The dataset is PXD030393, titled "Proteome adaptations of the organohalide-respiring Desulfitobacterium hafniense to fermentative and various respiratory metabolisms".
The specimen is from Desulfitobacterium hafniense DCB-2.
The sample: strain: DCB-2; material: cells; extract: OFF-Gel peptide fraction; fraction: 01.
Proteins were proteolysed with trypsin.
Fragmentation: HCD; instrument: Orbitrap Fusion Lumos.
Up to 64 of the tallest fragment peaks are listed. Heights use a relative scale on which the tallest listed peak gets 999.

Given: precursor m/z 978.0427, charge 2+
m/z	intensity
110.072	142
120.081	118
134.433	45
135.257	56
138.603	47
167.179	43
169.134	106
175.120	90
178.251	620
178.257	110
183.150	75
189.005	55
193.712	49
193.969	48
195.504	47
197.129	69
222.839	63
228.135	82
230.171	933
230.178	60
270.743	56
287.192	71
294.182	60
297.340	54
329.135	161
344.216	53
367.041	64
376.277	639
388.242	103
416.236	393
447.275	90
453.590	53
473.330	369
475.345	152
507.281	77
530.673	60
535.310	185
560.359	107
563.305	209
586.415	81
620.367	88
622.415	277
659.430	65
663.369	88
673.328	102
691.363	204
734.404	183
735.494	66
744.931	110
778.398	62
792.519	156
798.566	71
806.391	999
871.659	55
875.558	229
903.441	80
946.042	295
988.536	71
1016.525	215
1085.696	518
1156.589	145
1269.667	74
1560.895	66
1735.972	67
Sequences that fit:
1. (tmt)-GEFQDPLM(ox)GLFVK(tmt) (high, 99%)
PTMs: a TMT 6/10/11-plex tag on the N-terminus, oxidation on M8 and a TMT 6/10/11-plex tag on K13
Molecular formula: C85[13C]8H145N17[15N]2O24S
Mass error: +3.5 ppm
Backbone bonds with an ion: 12 of 12
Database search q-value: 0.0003
Source protein: Uncharacterized protein (Dhaf_4385, B8FVI8)
Location: 113-125
Protein's organism: Desulfitobacterium hafniense
Assigned peaks: immonium F = 120.081, intact tag = 230.171, b1+ = 287.192, y1+ = 376.277, a2+ = 388.242, b2+ = 416.236, y2+ = 475.345, a3+ = 535.310, b3+ = 563.305, y3+ = 622.415, a4+ = 663.369, b4+ = 691.363, y4+ = 735.494, a5+ = 778.398, y5+ = 792.519, b5+ = 806.391, y6-CH4SO+ = 875.558, b6+ = 903.441, p-CH4SO++ = 946.042, a7+ = 988.536, b7+ = 1016.525, y8-CH4SO+ = 1085.696, b9-CH4SO+ = 1156.589, b10-CH4SO+ = 1269.667